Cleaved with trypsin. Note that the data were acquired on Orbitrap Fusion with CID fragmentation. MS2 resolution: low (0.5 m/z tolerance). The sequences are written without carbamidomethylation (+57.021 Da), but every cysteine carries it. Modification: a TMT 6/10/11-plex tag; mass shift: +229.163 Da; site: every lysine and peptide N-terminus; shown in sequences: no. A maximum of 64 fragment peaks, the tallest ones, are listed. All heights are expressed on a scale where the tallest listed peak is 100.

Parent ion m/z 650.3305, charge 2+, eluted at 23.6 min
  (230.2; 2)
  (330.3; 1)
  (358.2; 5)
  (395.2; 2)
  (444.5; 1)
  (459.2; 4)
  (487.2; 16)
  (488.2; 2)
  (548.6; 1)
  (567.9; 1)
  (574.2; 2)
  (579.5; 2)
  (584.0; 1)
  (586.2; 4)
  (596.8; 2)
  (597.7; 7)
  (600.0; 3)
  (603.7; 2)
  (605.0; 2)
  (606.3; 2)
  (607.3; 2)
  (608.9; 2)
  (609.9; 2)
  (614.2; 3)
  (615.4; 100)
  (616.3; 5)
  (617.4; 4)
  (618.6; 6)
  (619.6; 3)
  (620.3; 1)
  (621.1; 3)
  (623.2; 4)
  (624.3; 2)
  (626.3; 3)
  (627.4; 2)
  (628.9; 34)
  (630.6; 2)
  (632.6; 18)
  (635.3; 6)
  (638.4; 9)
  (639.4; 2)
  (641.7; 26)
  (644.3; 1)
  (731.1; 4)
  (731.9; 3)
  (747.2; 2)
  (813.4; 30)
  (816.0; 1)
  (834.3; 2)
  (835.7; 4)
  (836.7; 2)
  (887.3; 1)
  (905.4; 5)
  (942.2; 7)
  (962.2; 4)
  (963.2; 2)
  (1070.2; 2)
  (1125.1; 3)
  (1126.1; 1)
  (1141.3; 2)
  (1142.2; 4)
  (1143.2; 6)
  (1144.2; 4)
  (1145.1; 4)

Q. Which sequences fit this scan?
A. QEPYSAGYR [99%]

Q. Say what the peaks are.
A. 358.2 b1, 395.2 y3, 459.2 a2, 487.2 b2, 488.2 b2 iso1, 813.4 y7, 834.3 b5, 905.4 b6

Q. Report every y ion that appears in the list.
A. y3 and y7.